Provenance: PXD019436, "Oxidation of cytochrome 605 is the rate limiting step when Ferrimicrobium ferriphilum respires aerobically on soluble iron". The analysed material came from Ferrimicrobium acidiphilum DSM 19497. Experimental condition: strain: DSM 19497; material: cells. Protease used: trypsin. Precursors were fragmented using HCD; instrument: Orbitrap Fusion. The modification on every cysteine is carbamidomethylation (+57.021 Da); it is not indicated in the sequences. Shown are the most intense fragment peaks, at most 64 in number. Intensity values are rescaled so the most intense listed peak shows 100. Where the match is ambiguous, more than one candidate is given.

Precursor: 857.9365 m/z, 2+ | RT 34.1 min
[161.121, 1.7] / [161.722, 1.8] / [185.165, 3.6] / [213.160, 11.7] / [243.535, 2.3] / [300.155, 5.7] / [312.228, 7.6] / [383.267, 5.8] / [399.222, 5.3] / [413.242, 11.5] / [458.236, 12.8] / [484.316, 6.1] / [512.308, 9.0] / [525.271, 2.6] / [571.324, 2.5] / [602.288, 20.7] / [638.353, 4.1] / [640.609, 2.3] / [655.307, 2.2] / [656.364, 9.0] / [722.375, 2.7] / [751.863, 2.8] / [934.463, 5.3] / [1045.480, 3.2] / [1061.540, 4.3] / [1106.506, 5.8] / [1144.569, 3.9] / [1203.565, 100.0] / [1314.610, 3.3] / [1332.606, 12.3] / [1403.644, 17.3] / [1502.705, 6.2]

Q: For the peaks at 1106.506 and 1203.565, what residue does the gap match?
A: A difference of 97.059 is observed; it matches proline (P), residue mass 97.053.

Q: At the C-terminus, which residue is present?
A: Arginine [R].

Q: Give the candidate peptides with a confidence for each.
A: VLVAEPGDSEFLPGER
Confidence in the match: secure

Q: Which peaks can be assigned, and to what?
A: 185.165 is a2; 213.160 is b2; 300.155 is internal-VAE; 312.228 is b3; 383.267 is b4; 413.242 is internal-LVAE; 458.236 is y4; 484.316 is a5; 512.308 is b5; 571.324 is y5; 602.288 is y11++; 751.863 is y14++; 934.463 is y8; 1106.506 is y10; 1203.565 is y11; 1314.610 is y12-H2O; 1332.606 is y12; 1403.644 is y13; 1502.705 is y14

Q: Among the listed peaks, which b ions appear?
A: b2, b3, b4 and b5.

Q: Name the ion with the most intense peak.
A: The ion y11 gives the peak at m/z 1203.565; it corresponds to the last 11 residues (PGDSEFLPGER), charge 1+.

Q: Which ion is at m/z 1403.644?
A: m/z 1403.644, ion y13, the last 13 residues (AEPGDSEFLPGER), charge 1+.

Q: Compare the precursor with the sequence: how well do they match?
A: Theoretical m/z = 857.9360, thus error = +0.6 ppm.